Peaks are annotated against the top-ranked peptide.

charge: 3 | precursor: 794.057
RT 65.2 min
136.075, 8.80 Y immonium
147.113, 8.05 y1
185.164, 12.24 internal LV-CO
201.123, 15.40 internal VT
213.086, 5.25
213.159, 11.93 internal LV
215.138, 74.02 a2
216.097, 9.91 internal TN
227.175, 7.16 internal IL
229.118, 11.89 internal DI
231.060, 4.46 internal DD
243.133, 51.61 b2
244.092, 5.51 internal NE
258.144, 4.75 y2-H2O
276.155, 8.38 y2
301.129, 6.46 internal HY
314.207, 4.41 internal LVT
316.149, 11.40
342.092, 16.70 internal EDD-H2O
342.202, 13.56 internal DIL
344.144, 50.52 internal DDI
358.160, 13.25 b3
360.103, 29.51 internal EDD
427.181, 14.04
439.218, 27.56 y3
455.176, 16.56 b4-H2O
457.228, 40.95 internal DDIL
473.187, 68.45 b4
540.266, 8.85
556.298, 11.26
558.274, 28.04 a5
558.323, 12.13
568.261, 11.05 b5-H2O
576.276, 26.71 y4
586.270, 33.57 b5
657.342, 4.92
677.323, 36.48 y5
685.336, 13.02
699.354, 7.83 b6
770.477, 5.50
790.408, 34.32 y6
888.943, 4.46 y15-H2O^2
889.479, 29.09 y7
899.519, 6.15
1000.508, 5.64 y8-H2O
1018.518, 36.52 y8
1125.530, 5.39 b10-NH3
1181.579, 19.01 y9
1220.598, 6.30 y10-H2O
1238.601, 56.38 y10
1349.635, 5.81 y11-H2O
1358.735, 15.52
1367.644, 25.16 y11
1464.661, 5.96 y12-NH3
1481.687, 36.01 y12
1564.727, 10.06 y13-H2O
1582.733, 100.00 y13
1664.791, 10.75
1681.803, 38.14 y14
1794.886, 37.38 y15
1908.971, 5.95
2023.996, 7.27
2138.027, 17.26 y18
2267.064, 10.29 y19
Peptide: IEDDILVTNEGYEVLTHYEK (confidence 99%)
Elemental formula: C106H162N24O38
Intensity explained: 90%
Cleavages seen: 19 of 19
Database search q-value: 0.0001
Source protein: Uncharacterized peptidase SAV1708 (SAV1708, Q99TF5)
Residues the ladder does not order: none

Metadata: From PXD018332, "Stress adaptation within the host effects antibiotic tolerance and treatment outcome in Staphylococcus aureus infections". Sample species: Staphylococcus aureus. Protein digestion was performed with trypsin. The mass spectrometer was Q Exactive.